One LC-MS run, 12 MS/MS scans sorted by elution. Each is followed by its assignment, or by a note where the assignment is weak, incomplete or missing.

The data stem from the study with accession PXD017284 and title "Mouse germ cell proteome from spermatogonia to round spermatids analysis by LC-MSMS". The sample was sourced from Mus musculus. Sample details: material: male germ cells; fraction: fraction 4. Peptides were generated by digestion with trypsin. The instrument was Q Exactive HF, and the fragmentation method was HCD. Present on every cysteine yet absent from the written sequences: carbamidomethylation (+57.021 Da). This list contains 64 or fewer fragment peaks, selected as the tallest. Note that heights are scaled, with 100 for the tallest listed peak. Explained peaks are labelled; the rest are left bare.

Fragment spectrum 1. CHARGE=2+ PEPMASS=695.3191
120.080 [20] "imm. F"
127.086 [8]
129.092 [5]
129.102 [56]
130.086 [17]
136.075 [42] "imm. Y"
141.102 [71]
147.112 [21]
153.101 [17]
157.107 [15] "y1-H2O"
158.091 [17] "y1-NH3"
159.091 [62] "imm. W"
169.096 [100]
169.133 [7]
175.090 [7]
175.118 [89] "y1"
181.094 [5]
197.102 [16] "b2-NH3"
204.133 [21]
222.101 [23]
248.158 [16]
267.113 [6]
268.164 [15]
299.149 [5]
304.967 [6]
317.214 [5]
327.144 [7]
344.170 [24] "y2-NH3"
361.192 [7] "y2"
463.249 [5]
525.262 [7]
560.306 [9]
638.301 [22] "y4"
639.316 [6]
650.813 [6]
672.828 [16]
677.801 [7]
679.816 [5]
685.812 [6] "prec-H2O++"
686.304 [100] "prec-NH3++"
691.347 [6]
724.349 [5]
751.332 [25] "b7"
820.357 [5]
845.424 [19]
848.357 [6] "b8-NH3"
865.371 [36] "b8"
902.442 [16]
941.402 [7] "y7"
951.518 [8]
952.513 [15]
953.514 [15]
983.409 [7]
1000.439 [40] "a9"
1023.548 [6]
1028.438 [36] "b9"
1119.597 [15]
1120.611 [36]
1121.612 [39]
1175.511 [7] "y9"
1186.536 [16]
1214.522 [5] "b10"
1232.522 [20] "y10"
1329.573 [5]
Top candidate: RGSFSSENYWR via the M+1 peak
Confidence: 99%
Chemical formula: C61H85N19O19
Cleavages seen: 7 of 10
Neutral mass: 1388.624 Da (M+1 peak)

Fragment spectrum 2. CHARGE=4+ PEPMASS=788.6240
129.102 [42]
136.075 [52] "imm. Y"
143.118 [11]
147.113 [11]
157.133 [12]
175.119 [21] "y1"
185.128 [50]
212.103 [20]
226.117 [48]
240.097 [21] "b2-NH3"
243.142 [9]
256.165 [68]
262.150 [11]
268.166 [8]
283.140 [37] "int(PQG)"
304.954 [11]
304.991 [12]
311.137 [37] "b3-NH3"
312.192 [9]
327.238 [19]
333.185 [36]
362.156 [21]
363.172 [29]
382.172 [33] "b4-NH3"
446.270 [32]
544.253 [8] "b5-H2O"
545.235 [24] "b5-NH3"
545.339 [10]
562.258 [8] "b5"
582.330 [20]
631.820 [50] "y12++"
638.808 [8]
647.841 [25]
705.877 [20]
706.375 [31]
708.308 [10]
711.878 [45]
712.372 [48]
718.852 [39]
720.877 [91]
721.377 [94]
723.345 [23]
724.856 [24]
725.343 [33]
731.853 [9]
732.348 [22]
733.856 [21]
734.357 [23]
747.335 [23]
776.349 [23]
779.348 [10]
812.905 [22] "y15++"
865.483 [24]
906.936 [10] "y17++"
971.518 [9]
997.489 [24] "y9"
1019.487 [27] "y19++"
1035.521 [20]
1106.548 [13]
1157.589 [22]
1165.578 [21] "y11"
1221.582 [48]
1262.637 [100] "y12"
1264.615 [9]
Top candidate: QQAAYYAQTSPQGMPQHPPAPQGFANHAR via the M+2 peak
Confidence: 90%
Chemical formula: C138H201N43O41S
Cleavages seen: 8 of 28
Neutral mass: 3150.467 Da (M+2 peak)

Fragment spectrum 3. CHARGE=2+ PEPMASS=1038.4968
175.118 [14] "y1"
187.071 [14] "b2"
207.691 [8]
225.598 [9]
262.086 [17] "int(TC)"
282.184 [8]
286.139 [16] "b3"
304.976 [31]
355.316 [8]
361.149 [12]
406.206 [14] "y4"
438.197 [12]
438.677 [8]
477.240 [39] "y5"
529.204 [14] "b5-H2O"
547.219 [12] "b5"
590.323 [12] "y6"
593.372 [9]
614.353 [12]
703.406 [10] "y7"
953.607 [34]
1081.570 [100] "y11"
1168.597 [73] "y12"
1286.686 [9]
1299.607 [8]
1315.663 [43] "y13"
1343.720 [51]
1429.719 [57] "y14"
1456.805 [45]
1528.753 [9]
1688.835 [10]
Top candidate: DAVTCVNFSPSGHLLASGSR via the M+1 peak
Confidence: 99%
Chemical formula: C87H139N27O30S
Cleavages seen: 12 of 19
Neutral mass: 2074.979 Da (M+1 peak)

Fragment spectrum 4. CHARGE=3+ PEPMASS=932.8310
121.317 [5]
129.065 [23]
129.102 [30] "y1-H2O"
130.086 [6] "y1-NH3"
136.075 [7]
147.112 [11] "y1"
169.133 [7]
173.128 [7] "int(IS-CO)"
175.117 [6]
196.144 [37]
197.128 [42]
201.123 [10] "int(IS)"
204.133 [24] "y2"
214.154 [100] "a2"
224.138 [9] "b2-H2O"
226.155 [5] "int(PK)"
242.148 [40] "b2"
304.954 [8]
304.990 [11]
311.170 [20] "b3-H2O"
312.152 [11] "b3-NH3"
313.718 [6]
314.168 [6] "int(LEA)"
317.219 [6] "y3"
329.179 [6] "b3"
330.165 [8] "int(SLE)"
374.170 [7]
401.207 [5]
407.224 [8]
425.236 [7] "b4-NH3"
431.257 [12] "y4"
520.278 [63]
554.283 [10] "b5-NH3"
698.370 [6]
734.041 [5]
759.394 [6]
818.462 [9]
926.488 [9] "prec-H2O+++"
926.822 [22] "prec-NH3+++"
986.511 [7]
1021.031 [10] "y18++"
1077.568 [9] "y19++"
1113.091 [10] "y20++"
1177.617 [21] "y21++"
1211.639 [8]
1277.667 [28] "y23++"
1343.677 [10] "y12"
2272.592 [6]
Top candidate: QISLEALTQSRPKPISQEQTENLGK via the M+1 peak
Confidence: 90%
Chemical formula: C119H203N35O42
Cleavages seen: 11 of 24
Neutral mass: 2795.471 Da (M+1 peak)

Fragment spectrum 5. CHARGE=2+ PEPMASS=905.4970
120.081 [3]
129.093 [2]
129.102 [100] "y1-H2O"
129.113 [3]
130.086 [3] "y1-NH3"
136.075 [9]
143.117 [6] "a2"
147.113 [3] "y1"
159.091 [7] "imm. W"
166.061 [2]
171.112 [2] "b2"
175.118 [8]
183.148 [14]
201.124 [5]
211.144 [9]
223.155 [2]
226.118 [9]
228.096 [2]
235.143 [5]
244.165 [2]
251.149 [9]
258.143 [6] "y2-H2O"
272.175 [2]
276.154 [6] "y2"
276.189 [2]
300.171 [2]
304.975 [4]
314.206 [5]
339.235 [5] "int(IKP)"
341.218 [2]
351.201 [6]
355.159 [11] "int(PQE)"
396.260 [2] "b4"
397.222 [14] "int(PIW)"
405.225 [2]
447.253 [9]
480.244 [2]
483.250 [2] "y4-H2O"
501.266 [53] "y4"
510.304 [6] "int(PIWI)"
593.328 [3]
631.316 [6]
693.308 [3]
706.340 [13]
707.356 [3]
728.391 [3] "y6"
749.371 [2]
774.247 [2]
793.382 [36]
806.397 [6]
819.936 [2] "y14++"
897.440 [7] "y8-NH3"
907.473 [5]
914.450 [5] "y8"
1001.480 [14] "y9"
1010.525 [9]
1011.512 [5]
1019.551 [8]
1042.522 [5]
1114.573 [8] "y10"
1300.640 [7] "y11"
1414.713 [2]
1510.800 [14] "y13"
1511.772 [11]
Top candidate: GIKPIWISGENIPQEK via the M+1 peak
Confidence: 99%
Chemical formula: C83H133N21O24
Cleavages seen: 11 of 15
Neutral mass: 1808.979 Da (M+1 peak)

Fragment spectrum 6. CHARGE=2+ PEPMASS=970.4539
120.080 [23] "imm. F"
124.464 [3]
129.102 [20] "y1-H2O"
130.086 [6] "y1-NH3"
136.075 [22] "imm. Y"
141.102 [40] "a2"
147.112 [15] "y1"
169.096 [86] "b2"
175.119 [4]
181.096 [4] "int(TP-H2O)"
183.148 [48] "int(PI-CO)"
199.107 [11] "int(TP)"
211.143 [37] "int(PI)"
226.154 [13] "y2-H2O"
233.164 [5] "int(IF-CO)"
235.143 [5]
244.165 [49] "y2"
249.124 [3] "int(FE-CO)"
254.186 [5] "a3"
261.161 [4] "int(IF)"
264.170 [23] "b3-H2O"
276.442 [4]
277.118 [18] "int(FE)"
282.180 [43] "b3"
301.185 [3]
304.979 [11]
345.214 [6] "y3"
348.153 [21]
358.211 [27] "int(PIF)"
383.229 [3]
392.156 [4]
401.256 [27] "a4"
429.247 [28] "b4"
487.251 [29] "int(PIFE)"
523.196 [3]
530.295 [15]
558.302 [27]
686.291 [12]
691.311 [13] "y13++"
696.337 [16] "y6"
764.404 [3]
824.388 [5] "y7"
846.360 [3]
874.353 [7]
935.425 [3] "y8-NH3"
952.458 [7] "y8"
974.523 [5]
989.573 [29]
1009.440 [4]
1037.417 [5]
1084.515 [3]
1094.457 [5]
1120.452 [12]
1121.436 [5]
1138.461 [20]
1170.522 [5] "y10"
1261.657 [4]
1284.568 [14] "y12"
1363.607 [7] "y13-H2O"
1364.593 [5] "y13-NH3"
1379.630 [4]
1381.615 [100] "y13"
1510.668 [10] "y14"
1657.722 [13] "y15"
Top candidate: APIFEPGGSMQQGMYTPK via the M+1 peak
Confidence: 99%
Chemical formula: C86H131N21O26S2
Cleavages seen: 12 of 17
Neutral mass: 1938.893 Da (M+1 peak)

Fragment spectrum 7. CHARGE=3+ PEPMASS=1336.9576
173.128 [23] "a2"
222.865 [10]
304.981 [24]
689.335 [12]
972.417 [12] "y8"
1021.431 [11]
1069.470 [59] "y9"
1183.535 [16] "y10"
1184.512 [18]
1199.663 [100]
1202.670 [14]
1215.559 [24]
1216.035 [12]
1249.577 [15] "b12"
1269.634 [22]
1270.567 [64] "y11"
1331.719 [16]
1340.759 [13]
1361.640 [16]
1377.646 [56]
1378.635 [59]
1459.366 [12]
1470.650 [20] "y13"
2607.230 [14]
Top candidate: SLPPNMNSVTAHTVQPPYLSTGQDTVSNPSYMNQSSR via the M+3 peak
Confidence: 50%
Neutral mass: 4007.851 Da (M+3 peak)

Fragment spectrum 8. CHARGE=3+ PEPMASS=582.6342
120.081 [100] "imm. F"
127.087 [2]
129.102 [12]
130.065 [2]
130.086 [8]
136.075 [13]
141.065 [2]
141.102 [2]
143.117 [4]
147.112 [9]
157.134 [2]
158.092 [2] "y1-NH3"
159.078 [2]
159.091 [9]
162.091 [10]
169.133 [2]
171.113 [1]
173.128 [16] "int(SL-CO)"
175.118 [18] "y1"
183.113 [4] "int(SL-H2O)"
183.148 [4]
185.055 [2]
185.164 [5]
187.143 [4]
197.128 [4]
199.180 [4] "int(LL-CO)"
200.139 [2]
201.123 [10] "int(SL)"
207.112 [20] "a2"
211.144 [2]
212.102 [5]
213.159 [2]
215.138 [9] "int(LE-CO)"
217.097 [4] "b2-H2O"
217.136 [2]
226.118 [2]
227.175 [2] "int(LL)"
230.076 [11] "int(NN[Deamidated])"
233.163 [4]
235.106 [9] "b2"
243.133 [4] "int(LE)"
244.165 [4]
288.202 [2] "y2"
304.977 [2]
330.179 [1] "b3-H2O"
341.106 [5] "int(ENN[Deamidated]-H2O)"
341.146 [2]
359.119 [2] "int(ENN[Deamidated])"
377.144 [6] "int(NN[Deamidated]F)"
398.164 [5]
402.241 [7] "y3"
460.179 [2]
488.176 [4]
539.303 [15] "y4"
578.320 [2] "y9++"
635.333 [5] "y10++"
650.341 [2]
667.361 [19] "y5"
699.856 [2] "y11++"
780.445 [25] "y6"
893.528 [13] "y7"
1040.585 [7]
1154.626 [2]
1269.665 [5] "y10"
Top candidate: FSLENN[Deamidated]FLLQHNIR
Confidence: 60%
Other candidates: FSLEN[Deamidated]NFLLQHNIR, 40%
Neutral mass: 1744.881 Da

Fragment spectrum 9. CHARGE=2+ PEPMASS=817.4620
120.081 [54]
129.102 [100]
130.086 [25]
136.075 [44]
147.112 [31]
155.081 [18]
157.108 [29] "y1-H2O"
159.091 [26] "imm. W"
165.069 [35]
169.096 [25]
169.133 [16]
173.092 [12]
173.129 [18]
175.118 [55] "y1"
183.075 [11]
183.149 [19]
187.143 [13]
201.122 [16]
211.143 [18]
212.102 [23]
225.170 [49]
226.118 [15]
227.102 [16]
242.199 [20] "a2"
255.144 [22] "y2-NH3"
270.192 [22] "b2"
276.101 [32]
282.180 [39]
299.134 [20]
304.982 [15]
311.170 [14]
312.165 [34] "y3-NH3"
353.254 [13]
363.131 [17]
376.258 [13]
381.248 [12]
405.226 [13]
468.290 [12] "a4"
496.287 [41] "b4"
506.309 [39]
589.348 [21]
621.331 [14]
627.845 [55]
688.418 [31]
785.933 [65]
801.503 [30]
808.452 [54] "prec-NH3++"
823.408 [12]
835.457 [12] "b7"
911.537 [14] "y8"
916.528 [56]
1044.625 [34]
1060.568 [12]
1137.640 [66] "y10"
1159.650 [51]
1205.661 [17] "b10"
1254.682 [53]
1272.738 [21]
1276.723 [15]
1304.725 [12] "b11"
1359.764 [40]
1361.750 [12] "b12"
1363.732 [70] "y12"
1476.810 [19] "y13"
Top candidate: RIPEPELWLAVGPR via the M+1 peak
Confidence: 99%
Chemical formula: C76H121N21O19
Cleavages seen: 9 of 13
Neutral mass: 1632.909 Da (M+1 peak)

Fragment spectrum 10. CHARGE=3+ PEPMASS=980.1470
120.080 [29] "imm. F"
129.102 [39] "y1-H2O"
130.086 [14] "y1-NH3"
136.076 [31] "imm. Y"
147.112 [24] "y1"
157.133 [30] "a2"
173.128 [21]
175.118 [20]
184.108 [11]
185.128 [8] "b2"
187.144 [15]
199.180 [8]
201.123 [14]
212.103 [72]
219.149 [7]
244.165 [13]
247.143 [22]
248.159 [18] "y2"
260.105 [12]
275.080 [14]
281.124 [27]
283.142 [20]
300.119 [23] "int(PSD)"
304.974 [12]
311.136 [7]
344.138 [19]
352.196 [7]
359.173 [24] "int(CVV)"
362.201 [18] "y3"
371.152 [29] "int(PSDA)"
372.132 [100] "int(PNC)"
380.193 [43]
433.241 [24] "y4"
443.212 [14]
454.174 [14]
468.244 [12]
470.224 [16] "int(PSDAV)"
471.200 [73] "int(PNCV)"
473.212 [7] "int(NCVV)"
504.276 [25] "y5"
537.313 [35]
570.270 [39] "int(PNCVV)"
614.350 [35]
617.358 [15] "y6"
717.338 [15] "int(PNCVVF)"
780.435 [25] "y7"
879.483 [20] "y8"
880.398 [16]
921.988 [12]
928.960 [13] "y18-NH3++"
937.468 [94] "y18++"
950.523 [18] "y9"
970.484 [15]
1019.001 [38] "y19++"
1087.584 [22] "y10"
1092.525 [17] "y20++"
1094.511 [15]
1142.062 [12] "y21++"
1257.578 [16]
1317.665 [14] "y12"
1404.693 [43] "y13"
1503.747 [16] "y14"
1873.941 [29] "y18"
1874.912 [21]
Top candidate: AIPNCVVFYPSDAVSTEHAVYLAANTK via the M+1 peak
Confidence: 85%
Other candidates: AIPN[Deamidated]CVVFYPSDAVSTEHAVYLAANTK, 15%
Chemical formula: C132H201N33O41S
Cleavages seen: 18 of 26
Neutral mass: 2937.419 Da (M+1 peak)

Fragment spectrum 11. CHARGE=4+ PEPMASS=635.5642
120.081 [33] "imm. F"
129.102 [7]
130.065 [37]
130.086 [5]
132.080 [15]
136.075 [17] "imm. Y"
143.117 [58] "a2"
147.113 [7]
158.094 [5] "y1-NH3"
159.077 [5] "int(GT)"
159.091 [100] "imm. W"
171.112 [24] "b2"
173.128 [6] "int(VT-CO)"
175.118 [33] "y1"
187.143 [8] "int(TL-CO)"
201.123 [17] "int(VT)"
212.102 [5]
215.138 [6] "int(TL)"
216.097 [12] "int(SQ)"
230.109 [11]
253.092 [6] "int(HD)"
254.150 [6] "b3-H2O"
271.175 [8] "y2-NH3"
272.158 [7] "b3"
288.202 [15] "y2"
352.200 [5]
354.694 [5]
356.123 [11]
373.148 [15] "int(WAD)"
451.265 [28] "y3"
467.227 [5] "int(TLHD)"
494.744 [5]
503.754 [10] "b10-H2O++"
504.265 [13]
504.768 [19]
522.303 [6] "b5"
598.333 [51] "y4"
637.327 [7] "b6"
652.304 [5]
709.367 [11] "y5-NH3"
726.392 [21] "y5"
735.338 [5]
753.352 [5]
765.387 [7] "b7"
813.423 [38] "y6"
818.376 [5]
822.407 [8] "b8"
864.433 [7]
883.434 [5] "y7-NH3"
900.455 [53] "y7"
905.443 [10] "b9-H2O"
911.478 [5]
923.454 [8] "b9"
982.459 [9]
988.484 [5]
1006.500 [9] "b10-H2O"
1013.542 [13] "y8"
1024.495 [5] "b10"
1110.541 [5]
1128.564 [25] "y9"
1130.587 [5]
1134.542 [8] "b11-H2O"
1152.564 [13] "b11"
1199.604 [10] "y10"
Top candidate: AVTLHDQGTTQWADLSSQFYLR via the M+2 peak
Confidence: 99%
Chemical formula: C113H169N31O36
Cleavages seen: 19 of 21
Neutral mass: 2538.228 Da (M+2 peak)

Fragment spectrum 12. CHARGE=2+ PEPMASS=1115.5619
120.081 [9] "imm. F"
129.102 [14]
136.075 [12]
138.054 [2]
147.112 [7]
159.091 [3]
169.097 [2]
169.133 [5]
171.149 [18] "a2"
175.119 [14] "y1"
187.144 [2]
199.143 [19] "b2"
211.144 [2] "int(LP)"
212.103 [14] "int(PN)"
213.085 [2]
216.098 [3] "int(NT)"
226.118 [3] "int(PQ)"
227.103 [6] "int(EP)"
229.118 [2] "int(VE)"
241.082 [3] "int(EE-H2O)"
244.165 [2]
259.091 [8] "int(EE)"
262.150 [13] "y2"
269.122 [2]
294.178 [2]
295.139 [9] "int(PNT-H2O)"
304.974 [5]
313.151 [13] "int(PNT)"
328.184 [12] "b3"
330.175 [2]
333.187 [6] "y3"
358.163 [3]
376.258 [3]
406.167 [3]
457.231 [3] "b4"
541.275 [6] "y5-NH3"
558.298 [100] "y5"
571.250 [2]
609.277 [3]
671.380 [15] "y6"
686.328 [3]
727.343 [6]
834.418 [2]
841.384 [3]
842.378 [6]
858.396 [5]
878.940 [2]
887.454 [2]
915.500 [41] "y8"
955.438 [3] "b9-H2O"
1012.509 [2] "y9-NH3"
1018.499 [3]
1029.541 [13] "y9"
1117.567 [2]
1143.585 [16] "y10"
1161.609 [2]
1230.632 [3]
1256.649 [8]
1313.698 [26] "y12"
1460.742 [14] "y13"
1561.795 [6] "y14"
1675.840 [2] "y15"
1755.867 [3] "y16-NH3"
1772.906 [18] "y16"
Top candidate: VVEEPNTFGLNNPFLPQASR via the M+1 peak
Confidence: 99%
Chemical formula: C100H153N27O31
Cleavages seen: 15 of 19
Neutral mass: 2229.109 Da (M+1 peak)